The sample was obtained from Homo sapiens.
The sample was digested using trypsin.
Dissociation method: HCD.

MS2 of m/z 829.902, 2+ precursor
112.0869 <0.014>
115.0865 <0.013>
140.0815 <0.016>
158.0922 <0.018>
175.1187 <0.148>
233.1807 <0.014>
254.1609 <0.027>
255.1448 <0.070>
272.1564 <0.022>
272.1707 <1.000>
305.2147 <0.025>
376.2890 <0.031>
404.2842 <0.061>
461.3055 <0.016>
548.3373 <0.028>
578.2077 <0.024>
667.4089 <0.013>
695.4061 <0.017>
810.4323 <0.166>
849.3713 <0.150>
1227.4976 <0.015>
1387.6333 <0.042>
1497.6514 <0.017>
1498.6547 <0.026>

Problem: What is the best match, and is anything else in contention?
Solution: [+304.2071]-VGSFDPYSDDPR
Chance of being right: 99%

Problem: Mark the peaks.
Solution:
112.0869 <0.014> Imm-R-NH3
115.0865 <0.013> ?
140.0815 <0.016> ?
158.0922 <0.018> y1-NH3
175.1187 <0.148> y1
233.1807 <0.014> ?
254.1609 <0.027> y2-H2O
255.1448 <0.070> y2-NH3
272.1564 <0.022> ?
272.1707 <1.000> y2
305.2147 <0.025> tag ion
376.2890 <0.031> a1
404.2842 <0.061> b1
461.3055 <0.016> b2
548.3373 <0.028> b3
578.2077 <0.024> internal PYSDD
667.4089 <0.013> a4
695.4061 <0.017> b4
810.4323 <0.166> b5
849.3713 <0.150> y7
1227.4976 <0.015> ?
1387.6333 <0.042> b10
1497.6514 <0.017> ?
1498.6547 <0.026> ?

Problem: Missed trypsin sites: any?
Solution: Missed sites: 0.

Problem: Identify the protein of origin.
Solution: LLGL scribble cell polarity complex component 2 (LLGL2, Q6P1M3), residues 493 to 504.

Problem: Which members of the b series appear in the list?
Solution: b1, b2, b3, b4, b5 and b10.